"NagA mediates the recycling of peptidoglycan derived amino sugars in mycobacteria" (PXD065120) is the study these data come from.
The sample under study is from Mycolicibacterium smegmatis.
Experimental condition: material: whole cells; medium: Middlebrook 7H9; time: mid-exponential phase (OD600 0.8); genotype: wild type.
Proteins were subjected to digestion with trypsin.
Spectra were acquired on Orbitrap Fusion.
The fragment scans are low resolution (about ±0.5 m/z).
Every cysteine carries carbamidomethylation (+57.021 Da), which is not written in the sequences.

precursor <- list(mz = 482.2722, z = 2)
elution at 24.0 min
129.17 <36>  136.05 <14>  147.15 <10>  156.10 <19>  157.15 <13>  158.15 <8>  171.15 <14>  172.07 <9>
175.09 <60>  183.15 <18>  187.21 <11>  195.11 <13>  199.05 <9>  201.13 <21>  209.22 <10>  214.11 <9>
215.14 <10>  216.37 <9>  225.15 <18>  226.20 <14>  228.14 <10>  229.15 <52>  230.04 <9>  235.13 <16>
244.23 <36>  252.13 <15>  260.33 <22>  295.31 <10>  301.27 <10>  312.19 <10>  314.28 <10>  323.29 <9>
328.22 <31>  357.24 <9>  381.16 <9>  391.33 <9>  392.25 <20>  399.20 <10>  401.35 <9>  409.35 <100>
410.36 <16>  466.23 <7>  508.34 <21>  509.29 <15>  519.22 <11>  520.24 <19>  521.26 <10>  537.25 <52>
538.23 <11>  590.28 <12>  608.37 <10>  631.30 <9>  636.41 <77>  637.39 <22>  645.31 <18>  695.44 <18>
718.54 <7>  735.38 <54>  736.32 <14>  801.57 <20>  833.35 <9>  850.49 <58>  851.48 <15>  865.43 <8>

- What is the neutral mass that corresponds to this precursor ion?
  Using (m/z − 1.00728) × 2, the mass is 962.530 Da.

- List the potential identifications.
  IDVVQPHR
Estimated probability: 0.99

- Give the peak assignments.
  y1 +R: 175.09
y2 +H: 312.19
y3 +P: 409.35
y4 +Q: 537.25
y5 +V: 636.41
y6 +V: 735.38
y7 +D: 850.49
b2 +ID: 229.15
b3 +V: 328.22
y3-NH3: 392.25
y6-NH3: 718.54
a2: 201.13
y3 isotope: 410.36
y4 isotope: 538.23
y5 isotope: 637.39
y6 isotope: 736.32
y7 isotope: 851.48

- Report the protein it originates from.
  L-glutamate gamma-semialdehyde dehydrogenase (rocA, I7GET1), residues 58 to 65.